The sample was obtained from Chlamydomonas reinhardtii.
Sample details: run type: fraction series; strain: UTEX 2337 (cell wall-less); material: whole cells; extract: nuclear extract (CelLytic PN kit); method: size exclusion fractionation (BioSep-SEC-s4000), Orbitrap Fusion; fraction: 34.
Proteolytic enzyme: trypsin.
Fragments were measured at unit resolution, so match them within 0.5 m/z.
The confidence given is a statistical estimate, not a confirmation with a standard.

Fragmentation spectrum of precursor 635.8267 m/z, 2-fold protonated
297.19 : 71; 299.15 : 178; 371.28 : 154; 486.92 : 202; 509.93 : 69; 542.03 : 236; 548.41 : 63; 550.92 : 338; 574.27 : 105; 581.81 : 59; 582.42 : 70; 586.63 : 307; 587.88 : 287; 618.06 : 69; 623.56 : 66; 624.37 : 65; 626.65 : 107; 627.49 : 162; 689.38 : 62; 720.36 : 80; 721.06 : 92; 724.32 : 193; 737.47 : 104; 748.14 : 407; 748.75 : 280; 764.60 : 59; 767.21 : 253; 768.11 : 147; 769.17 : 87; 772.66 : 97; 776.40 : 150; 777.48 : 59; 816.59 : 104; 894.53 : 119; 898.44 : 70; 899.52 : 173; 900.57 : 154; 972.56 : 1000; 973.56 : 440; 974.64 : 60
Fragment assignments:
- 574.27: y_4
- 689.38: y_5 +D
- 776.40: y_6 +S
- 972.56: y_8 +PV
- 486.92: y_8^2+
- 550.92: y_9^2+ +Q
- 586.63: y_10^2+ +A
- 299.15: b_3 +VAQ
- 582.42: b_6 +PVS
- 371.28: y_3-NH3
- 626.65: parent-H2O^2+
- 777.48: y_6 isotope
- 973.56: y_8 isotope
Leading candidate: VAQPVSDWNVR
ID confidence: firm
Alternatives: none
PTMs: none
Chemical formula: C56H87N17O17
Theoretical neutral mass: 1269.6466 Da
Explained intensity: 47%
Bonds covered: 6 of 10
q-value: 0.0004
Source protein: Uncharacterized protein (CHLRE_02g104550v5, A0A2K3E2J1)
Organism: Chlamydomonas reinhardtii
Precursor neutral mass: 1269.639 Da
Residues whose order the peaks leave open: P4-V5, W8-R11